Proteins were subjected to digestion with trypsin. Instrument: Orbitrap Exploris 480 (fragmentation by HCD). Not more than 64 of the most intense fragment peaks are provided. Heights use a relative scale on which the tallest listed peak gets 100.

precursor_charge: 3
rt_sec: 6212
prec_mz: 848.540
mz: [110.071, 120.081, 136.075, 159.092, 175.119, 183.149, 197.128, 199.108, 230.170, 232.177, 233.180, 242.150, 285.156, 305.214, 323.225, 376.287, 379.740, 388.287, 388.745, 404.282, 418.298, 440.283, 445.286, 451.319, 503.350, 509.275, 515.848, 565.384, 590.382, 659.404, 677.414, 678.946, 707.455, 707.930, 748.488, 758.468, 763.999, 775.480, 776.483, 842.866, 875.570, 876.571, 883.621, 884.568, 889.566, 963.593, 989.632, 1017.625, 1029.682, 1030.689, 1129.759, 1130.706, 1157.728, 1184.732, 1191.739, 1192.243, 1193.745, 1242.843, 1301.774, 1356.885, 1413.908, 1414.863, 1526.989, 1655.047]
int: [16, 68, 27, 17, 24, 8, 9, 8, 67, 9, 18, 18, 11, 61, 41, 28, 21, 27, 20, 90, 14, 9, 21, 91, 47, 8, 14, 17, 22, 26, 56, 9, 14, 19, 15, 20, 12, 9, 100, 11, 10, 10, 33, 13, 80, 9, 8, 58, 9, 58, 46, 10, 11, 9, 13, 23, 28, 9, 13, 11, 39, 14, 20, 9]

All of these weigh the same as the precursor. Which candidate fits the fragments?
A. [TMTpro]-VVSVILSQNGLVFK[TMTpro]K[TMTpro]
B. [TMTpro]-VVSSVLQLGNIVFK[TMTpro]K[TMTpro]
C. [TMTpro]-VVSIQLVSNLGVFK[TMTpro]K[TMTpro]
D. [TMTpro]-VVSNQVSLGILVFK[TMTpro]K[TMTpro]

Pick B, [TMTpro]-VVSSVLQLGNIVFK[TMTpro]K[TMTpro]. The matched b and y ions number 15 for A, 25 for B, 13 for C and 12 for D.

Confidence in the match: 99%
Annotated peaks:
m/z 120.081: immonium F
m/z 242.150: int LQ
m/z 285.156: int LGN
m/z 305.214: cleaved tag
m/z 376.287: a1
m/z 404.282: b1
m/z 451.319: y1
m/z 503.350: b2
m/z 515.848: y3(2+)
m/z 565.384: y4(2+)
m/z 590.382: b3
m/z 659.404: b4-H2O
m/z 677.414: b4
m/z 678.946: y6(2+)
m/z 707.455: y7(2+)
m/z 748.488: a5
m/z 758.468: b5-H2O
m/z 763.999: y8(2+)
m/z 776.483: b5
m/z 842.866: prec-NH3(3+)
m/z 883.621: y2
m/z 884.568: y10(2+)
m/z 889.566: b6
m/z 989.632: a7
m/z 1017.625: b7
m/z 1030.689: y3
m/z 1129.759: y4
m/z 1130.706: b8
m/z 1242.843: y5
m/z 1301.774: b10
m/z 1356.885: y6
m/z 1413.908: y7
m/z 1414.863: b11
m/z 1526.989: y8
m/z 1655.047: y9